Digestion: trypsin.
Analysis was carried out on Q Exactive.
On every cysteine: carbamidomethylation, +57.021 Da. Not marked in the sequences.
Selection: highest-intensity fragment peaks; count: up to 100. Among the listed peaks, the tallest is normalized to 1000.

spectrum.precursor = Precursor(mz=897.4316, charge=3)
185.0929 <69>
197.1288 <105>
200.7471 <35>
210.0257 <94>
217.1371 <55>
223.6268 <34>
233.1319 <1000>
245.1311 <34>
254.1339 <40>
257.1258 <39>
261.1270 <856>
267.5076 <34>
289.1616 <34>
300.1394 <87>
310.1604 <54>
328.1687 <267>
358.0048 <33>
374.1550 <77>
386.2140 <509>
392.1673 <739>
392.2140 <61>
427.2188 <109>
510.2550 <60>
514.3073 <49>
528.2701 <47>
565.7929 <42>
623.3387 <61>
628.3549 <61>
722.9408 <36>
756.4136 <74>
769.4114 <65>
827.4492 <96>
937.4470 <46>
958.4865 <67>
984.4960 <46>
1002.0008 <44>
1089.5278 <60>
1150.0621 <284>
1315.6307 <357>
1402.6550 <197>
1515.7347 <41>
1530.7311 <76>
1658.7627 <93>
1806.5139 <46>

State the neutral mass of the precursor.
Multiplying (m/z − 1.00728) by 3 gives a neutral mass of 2689.273 Da.

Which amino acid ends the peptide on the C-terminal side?
That is arginine (R).

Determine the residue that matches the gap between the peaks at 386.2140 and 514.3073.
Gap: 128.0933 | Match: lysine (K) | Residue mass: 128.0950

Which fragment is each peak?
y3 +GGR = 289.1616; y4 +P = 386.2140; y5 +K = 514.3073; y6 +N = 628.3549; y7 +Q = 756.4136; y8 +A = 827.4492; y9 +M = 958.4865; y10 +M = 1089.5278; y12 +PE = 1315.6307; y13 +S = 1402.6550; y14 +Q = 1530.7311; y15 +Q = 1658.7627; y21^2 = 1150.0621; b2 +M[Oxidation]I = 261.1270; b3 +M = 392.1673; b2-CH4SO = 197.1288; b3-CH4SO = 328.1687; b3-H2O = 374.1550; a2 = 233.1319; internal PS = 185.0929; internal IM-CO = 217.1371; internal IM = 245.1311; internal QQ = 257.1258; internal PSLE = 427.2188; internal PSLET = 528.2701

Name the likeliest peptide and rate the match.
1. M[Oxidation]IMPSLETLQQSPEMMAQNKPGGR [85%]
2. MIM[Oxidation]PSLETLQQSPEMMAQNKPGGR [15%]
Positional isomers that this scan does not fully resolve.

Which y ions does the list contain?
y3, y4, y5, y6, y7, y8, y9, y10, y12, y13, y14, y15 and y21.

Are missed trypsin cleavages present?
No.